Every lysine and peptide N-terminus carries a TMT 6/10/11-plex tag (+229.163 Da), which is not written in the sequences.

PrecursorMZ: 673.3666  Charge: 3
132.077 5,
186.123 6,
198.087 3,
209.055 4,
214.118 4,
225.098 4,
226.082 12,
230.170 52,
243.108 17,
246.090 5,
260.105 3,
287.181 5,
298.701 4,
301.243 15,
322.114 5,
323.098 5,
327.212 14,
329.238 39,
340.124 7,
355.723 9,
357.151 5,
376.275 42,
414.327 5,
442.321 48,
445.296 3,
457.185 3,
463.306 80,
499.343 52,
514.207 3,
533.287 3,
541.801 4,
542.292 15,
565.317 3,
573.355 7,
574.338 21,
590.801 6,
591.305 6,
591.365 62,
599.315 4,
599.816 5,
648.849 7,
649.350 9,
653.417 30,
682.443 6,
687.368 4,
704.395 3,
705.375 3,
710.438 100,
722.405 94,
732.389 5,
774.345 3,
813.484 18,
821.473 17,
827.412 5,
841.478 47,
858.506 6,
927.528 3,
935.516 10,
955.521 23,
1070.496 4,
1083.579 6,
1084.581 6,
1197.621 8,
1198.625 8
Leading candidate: VIGPGGMNQNVMQSK
Match probability: 99%
Also possible: n/a
Modified residues: only the fixed ones; Chemical formula: C80[13C]8H150N22[15N]2O25S2; Monoisotopic mass: 2017.0854 Da; Mass error: -3.7 ppm; Organism: Drosophila melanogaster; Neutral mass: 2017.078 Da
Marked peaks: 376.275: y1 +K, 463.306: y2 +S, 591.365: y3 +Q, 722.405: y4 +M, 821.473: y5 +V, 935.516: y6 +N, 329.238: b1 +V, 442.321: b2 +I, 499.343: b3 +G, 653.417: b5 +PG, 710.438: b6 +G, 841.478: b7 +M, 955.521: b8 +N, 1083.579: b9 +Q, 1197.621: b10 +N, 445.296: y2-H2O, 573.355: y3-H2O, 574.338: y3-NH3, 287.181: y3-H2O++, 704.395: y4-H2O, 705.375: y4-NH3, 301.243: a1, 414.327: a2, 682.443: a6, 813.484: a7, 927.528: a8, 186.123: internal NV-CO, 214.118: internal NV, 243.108: internal NQ, 246.090: internal MN, 260.105: internal MQ, 357.151: internal NQN, 457.185: internal PGGMN, 230.170: tag ion, 1084.581: b9 isotope, 1198.625: b10 isotope

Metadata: This sample is of Drosophila melanogaster origin. The digest was prepared with trypsin. Data were collected with HCD fragmentation on Orbitrap Fusion.